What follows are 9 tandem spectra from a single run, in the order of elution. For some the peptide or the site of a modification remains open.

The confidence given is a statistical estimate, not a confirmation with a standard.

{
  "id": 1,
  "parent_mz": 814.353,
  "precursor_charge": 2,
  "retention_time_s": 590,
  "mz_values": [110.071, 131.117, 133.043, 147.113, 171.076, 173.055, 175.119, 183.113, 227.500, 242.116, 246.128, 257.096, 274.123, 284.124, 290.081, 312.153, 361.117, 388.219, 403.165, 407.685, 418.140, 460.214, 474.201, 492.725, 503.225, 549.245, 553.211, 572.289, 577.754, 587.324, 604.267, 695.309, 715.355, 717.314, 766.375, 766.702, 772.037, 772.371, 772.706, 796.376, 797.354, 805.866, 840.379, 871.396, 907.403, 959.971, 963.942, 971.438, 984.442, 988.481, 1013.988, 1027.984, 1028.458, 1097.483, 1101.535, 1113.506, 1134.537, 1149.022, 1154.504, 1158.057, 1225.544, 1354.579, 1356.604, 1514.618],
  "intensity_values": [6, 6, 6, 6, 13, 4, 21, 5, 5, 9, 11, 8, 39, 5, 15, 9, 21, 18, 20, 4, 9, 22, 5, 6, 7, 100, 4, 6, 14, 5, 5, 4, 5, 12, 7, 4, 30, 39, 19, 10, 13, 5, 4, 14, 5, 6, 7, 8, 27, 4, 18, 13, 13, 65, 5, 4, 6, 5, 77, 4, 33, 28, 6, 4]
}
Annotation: {"549.245": "y11++", "1154.504": "y12", "1097.483": "y11", "274.123": "b2", "1225.544": "y13", "1354.579": "y14", "984.442": "y10", "460.214": "y4", "175.119": "y1", "361.117": "internal C[Carbamidomethyl]EA", "403.165": "b3", "290.081": "internal C[Carbamidomethyl]E", "871.396": "y9", "577.754": "y12++", "171.076": "internal GP[Oxidation]", "717.314": "y7", "246.128": "a2", "418.140": "internal C[Carbamidomethyl]EAG", "242.116": "internal AGP[Oxidation]", "133.043": "imm C(cam)", "492.725": "y10++", "284.124": "internal GP[Oxidation]P[Oxidation]", "604.267": "y6", "474.201": "b4", "173.055": "internal GD", "407.685": "y8++", "1514.618": "y15"}
Assignment: IC[Carbamidomethyl]EAGP[Oxidation]P[Oxidation]GPP[Oxidation]GSP[Oxidation]GDR (leaning)

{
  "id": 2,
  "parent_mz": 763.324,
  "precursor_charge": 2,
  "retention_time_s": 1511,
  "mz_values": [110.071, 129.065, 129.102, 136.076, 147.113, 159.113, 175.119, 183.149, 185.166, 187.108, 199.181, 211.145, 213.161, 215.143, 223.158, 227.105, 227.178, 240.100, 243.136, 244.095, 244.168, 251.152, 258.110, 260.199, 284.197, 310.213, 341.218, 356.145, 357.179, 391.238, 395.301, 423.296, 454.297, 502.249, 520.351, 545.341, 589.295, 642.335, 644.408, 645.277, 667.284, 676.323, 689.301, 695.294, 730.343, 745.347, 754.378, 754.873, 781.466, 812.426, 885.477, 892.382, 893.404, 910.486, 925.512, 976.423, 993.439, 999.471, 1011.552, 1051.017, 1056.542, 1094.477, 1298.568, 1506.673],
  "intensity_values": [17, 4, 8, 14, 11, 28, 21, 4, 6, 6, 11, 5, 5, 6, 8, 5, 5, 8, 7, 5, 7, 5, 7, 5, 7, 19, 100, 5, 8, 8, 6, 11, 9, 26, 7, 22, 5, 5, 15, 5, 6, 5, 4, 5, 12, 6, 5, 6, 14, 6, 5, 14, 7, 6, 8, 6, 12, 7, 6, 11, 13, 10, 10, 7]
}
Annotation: {"502.249": "y4", "136.076": "imm Y", "730.343": "y6", "147.113": "y1", "240.100": "b2-H2O", "129.102": "y1-H2O", "258.110": "b2", "976.423": "y8", "689.301": "y11-H2O++"}
Assignment: EQYQDMPMPEEK at M+1 (leaning)

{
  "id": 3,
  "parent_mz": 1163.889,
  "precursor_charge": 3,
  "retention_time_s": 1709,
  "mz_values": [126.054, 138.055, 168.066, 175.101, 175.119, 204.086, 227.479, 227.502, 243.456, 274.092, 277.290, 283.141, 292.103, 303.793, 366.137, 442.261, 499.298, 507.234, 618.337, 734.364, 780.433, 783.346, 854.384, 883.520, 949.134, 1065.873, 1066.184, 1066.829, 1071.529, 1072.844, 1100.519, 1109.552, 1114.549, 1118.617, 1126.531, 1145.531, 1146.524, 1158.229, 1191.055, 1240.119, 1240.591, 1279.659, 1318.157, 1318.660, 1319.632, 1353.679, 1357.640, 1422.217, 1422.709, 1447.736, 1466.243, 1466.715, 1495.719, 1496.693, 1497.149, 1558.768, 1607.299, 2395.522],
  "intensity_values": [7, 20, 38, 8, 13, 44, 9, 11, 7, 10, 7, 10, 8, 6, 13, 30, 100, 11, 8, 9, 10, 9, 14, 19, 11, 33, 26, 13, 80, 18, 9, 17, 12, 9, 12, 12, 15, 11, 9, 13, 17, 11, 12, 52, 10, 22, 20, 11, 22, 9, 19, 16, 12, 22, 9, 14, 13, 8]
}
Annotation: {"499.298": "y4", "1071.529": "y28+++", "1318.660": "y22++ isotope", "442.261": "y7++", "1422.709": "y24++ isotope", "1353.679": "y23++", "883.520": "y7", "1109.552": "b11", "854.384": "b8", "1240.119": "y20++", "175.119": "y1", "1318.157": "y22++", "1126.531": "y18++", "1114.549": "y29+++", "1495.719": "b26++", "1422.217": "y24++", "507.234": "internal PGQSH", "283.141": "internal PGQ", "783.346": "b7"}
Assignment: FEPGQSHAGVVQYSHNQMQEHVDLRDPNIR at M+1 (fairly confident)
Modified residues: none
Chemical formula: C149H226N48O48S
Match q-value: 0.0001
Taxon: Bos taurus
Order not fixed by the main ion series: P3-S6, G9-V10, Y13-D23, L24-D26, P27-I29

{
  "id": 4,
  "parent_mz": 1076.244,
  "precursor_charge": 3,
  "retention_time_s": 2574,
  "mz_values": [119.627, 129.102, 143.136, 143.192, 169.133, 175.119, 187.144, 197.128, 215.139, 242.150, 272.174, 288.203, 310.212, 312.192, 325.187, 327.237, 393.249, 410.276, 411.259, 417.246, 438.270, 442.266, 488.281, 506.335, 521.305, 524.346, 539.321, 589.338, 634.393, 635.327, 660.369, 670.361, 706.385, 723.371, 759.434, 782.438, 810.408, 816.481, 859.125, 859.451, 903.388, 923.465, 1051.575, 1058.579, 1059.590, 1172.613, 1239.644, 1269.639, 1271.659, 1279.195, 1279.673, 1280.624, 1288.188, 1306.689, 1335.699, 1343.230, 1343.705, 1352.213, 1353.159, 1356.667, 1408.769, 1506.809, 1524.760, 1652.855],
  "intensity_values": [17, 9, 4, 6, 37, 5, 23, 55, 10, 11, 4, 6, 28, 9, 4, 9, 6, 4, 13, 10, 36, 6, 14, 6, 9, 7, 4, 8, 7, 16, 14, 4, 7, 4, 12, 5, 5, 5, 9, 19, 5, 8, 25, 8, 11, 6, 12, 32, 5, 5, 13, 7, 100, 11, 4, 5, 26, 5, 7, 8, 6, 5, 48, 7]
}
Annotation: {"1288.188": "y24++", "197.128": "b2-H2O", "1524.760": "y14", "438.270": "internal PVIQ", "1269.639": "y11", "310.212": "internal LPV", "1343.705": "y25-NH3++", "187.144": "a2", "635.327": "y11++", "1279.673": "y24-NH3++", "411.259": "b4", "1239.644": "y23++", "242.150": "internal IQ", "215.139": "b2", "312.192": "b3", "129.102": "y1-H2O", "1356.667": "y12", "1652.855": "y15", "524.346": "b5", "634.393": "b6-H2O", "1172.613": "y10", "1408.769": "y26++", "506.335": "b5-H2O", "393.249": "b4-H2O", "1352.213": "y25++", "1506.809": "y28++", "410.276": "internal LKPA"}
Assignment: TLPVIQPPALSQESLKPASPPTNTQQEQVK (fairly confident)
Modified residues: none
Chemical formula: C142H236N38O47
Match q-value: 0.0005
Taxon: Bos taurus
Order not fixed by the main ion series: T1-L2, P8-L15, P17-A18, P21-K30

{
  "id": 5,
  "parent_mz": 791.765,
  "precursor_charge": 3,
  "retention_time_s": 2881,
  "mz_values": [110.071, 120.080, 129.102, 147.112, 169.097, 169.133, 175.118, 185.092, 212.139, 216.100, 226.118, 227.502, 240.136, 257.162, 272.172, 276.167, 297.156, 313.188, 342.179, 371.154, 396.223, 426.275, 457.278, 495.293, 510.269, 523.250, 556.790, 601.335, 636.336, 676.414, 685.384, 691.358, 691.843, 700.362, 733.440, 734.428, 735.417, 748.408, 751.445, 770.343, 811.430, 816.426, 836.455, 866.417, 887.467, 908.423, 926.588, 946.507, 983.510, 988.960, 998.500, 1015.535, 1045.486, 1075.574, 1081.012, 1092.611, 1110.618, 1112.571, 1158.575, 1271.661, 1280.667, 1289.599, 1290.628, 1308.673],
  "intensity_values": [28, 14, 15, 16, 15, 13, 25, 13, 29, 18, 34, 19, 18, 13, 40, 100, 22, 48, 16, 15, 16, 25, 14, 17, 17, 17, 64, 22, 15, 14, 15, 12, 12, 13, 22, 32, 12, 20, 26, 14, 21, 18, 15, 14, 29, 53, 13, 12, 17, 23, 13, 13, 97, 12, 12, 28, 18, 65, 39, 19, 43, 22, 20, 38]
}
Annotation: {"1112.571": "y10", "556.790": "y10++", "1280.667": "y12", "734.428": "b7-NH3", "887.467": "y8", "1092.611": "b10", "751.445": "b7", "297.156": "internal PQA", "733.440": "b7-H2O", "811.430": "y15++", "816.426": "y7", "240.136": "b2-NH3", "495.293": "internal PQAVV", "510.269": "internal PPFPA", "396.223": "internal PQAV", "342.179": "internal PPF", "147.112": "y1", "169.097": "b3-NH3++", "685.384": "y6", "129.102": "y1-H2O", "120.080": "b2-H2O++", "457.278": "y4", "998.500": "y9-NH3", "257.162": "b2", "1015.535": "y9", "1075.574": "b10-NH3"}
Assignment: QKPQAVVPPFPAPQAMLDNPVK at M+1 (fairly confident)
Modified residues: none
Chemical formula: C109H174N28O29S
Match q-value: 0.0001
Taxon: Bos taurus
Order not fixed by the main ion series: Q1-K2, P3-V7, P8-F10, P11-A12, L17-D18, N19-V21

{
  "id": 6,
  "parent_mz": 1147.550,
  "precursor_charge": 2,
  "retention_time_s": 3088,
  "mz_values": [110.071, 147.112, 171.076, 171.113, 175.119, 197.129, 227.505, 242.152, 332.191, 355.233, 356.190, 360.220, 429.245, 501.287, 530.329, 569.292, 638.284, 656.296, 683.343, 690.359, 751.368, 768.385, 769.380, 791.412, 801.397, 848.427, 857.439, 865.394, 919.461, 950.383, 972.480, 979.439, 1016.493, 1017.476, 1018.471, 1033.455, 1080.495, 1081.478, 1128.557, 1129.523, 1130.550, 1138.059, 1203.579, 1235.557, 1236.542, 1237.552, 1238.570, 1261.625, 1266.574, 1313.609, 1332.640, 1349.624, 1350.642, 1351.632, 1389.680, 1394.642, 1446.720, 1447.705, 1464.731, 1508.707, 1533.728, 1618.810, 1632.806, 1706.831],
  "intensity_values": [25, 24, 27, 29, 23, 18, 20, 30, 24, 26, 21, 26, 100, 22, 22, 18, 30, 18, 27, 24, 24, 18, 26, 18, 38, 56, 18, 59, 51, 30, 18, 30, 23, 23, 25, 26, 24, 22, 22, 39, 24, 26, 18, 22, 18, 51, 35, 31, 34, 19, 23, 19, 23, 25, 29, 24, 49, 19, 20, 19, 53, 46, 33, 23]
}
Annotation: {"865.394": "y8", "801.397": "y8-CH4SO", "1266.574": "y11", "242.152": "b2", "979.439": "y9", "1138.059": "precursor-H2O++", "355.233": "internal LLQ", "769.380": "b7-NH3", "1394.642": "y12", "147.112": "y1", "332.191": "y3", "1080.495": "y10", "1017.476": "y18-H2O++", "1016.493": "y10-CH4SO", "356.190": "b3", "656.296": "b6-NH3", "768.385": "b7-H2O"}
Assignment: QLNSETLLQWTNPSMM[Oxidation]ANAK at M+1 (tentative); alternatively QLNSETLLQWTNPSM[Oxidation]MANAK at M+1 (tentative); alternatively QLNSETLLQWTNP[Oxidation]SMMANAK at M+1 (doubtful)
The site of the modification is ambiguous.
Taxon: Bos taurus

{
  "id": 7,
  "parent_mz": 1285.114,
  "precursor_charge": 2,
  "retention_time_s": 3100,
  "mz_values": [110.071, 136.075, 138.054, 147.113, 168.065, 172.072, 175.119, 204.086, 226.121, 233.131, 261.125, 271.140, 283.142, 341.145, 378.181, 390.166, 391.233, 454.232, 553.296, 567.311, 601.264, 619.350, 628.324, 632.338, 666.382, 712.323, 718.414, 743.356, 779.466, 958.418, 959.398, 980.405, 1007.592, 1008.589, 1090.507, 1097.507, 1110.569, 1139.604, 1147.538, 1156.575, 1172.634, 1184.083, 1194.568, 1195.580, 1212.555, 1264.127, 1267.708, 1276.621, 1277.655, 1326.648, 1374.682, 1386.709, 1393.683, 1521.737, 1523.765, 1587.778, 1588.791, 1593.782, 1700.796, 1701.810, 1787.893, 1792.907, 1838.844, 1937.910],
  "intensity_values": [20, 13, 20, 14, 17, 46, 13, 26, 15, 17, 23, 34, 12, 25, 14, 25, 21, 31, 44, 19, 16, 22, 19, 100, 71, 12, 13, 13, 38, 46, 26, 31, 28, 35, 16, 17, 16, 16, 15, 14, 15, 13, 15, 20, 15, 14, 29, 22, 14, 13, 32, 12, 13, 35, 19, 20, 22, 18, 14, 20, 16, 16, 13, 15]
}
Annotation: {"632.338": "y6", "1374.682": "y13", "390.166": "b3", "261.125": "b2", "1276.621": "precursor-NH3++", "1588.791": "y15 isotope", "391.233": "y3", "1587.778": "y15", "1195.580": "b11", "110.071": "imm H", "628.324": "y12-H2O++", "233.131": "a2", "1110.569": "y11", "601.264": "b6-H2O", "1787.893": "y17", "1937.910": "b18", "147.113": "y1", "136.075": "imm Y", "1838.844": "b17"}
Assignment: PYEAGTYSLNVTYGGHQVPGSPFK (fairly confident)
Modified residues: none
Chemical formula: C118H169N29O36
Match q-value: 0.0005
Order not fixed by the main ion series: P1-Y2, A4-Y7, S8-L9, N10-V11, T12-Y13, G14-Q17, P19-S21, P22-F23

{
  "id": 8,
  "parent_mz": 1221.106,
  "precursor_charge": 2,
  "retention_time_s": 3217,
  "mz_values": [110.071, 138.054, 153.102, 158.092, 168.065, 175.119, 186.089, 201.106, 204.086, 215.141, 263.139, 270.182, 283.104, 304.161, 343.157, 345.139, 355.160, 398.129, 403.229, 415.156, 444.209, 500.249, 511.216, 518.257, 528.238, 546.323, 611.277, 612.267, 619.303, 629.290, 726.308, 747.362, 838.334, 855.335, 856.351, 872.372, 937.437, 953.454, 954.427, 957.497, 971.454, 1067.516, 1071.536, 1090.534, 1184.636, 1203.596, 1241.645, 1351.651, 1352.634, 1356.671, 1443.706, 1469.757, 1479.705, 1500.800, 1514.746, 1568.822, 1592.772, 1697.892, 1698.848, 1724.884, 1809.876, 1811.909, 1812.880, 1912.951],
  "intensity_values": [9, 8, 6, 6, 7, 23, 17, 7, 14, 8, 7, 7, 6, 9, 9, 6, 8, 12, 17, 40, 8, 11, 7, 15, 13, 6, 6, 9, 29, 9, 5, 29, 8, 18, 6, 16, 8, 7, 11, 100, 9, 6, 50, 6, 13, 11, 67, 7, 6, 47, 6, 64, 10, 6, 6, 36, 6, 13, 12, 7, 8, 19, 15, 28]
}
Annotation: {"957.497": "y8", "1241.645": "y11", "1469.757": "y13", "1071.536": "y9", "1356.671": "y12", "415.156": "b4", "1568.822": "y14", "747.362": "y6", "619.303": "y5", "1912.951": "y17", "175.119": "y1", "1811.909": "y16", "186.089": "b2", "403.229": "y3", "872.372": "b8", "518.257": "y4", "1184.636": "y10", "528.238": "b5", "398.129": "b4-NH3", "500.249": "y4-H2O", "304.161": "y2", "343.157": "internal NDI", "612.267": "b6-NH3", "629.290": "b6", "444.209": "internal NDIT", "511.216": "b5-NH3", "1351.651": "b13-H2O", "158.092": "a2", "283.104": "b3-NH3", "345.139": "internal TNE", "611.277": "b6-H2O", "1352.634": "b13-NH3", "726.308": "b7-NH3"}
Assignment: NANDITNEVLDGLNPIQTDVER at M+1 (confident)
Modified residues: none
Chemical formula: C101H166N30O40
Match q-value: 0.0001
Taxon: Bos taurus
Order not fixed by the main ion series: N1-A2, N3-D4, N7-E8, P15-I16

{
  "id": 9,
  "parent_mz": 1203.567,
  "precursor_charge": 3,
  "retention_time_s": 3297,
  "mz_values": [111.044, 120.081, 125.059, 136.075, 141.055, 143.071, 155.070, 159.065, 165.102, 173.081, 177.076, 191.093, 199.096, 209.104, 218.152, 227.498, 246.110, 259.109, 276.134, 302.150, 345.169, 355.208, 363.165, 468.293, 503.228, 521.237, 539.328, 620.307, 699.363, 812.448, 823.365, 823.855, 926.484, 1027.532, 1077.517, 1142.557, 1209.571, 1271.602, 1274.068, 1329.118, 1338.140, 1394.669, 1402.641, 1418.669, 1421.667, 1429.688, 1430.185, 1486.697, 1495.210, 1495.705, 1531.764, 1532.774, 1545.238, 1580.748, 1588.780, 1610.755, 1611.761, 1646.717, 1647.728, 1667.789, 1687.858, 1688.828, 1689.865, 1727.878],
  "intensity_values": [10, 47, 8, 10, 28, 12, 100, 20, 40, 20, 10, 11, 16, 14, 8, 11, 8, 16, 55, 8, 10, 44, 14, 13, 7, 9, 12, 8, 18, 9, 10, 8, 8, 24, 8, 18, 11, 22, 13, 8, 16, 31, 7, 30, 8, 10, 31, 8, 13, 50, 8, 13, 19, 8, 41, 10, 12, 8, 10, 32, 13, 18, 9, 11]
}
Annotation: {"276.134": "b2", "120.081": "imm F", "355.208": "y3", "1588.780": "y14", "1430.185": "y25++ isotope", "1418.669": "y12", "1027.532": "y9", "1271.602": "y11", "699.363": "y6", "1142.557": "y10", "259.109": "b2-NH3", "209.104": "internal HA", "363.165": "b3", "1532.774": "y13 isotope", "468.293": "y4", "1495.210": "y26++", "1687.858": "y15", "539.328": "y5", "1429.688": "y25++", "136.075": "imm Y", "812.448": "y7", "521.237": "b5", "1329.118": "y23-NH3++", "218.152": "y2", "620.307": "b6", "246.110": "internal SSA", "1486.697": "y26-NH3++", "1531.764": "y13", "926.484": "y8", "503.228": "b5-H2O"}
Assignment: FQSSAVMALQEAC[Carbamidomethyl]EAYLVGLFEDTNLC[Carbamidomethyl]AIHAK with a sodium ion in place of a proton (+21.982 Da) (unlocalised) (fairly confident)

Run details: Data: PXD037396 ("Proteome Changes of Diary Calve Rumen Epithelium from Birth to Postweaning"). Sample from Bos taurus. Recorded for this sample: strain: Holstein; material: rumen epithelium. Digestion of the proteins employed trypsin. Fragmentation was carried out by HCD, with Q Exactive HF as the instrument.